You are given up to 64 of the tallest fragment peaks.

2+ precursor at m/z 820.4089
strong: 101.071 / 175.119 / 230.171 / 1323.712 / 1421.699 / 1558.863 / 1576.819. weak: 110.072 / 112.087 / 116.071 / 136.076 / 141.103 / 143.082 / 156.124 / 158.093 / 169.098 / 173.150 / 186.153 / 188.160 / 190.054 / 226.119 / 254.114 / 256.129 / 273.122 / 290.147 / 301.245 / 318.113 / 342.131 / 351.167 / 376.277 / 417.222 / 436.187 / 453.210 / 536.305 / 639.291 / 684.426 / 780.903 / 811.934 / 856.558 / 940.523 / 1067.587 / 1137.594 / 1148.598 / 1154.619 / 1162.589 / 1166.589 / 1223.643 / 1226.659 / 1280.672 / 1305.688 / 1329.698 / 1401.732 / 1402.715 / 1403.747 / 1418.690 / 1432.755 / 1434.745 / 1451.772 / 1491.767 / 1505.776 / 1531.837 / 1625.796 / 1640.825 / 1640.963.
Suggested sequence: (ac)-M(ox)QPASAK(tmt)WYDR
Reliability: 99%
Competing matches: n/a
Molecular formula: C70[13C]4H111N18[15N]O21S | Calculated monoisotopic mass: 1638.8027 Da | Matched intensity: 33% | Backbone bonds with an ion: 8 of 10 | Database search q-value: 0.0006 | Residues whose order the peaks leave open: P3-A4, A6-K7
Fragment matches: immonium Q = 101.071 | immonium R-NH3 = 112.087 | immonium Y = 136.076 | y1-NH3 = 158.093 | y1 = 175.119 | b1 = 190.054 | whole tag = 230.171 | b2-CH4SO = 254.114 | y2-NH3 = 273.122 | y2 = 290.147 | b2 = 318.113 | b3-CH4SO = 351.167 | y3-NH3 = 436.187 | y3 = 453.210 | y4 = 639.291 | y6 = 1067.587 | y7-NH3 = 1137.594 | y7 = 1154.619 | y9-NH3 = 1305.688 | y10-H2O = 1432.755

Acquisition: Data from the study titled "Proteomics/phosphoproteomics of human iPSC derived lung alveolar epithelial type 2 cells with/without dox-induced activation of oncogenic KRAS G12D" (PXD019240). Source organism: Homo sapiens. Recorded for this sample: strain: iPSC line with NKX2-1 GFP and SFTPC tdTomato reporters; material: iPSC-derived alveolar epithelial type 2 cells; genotype: doxycycline-inducible KRAS G12D in AAVS1; extract: whole proteome; tmt mix: doxycycline vs vehicle. The digestion used trypsin. The peptides were measured on Q Exactive HF-X. These are deconvoluted peaks, so an ion of higher charge, the precursor included, can appear at its 1+ m/z.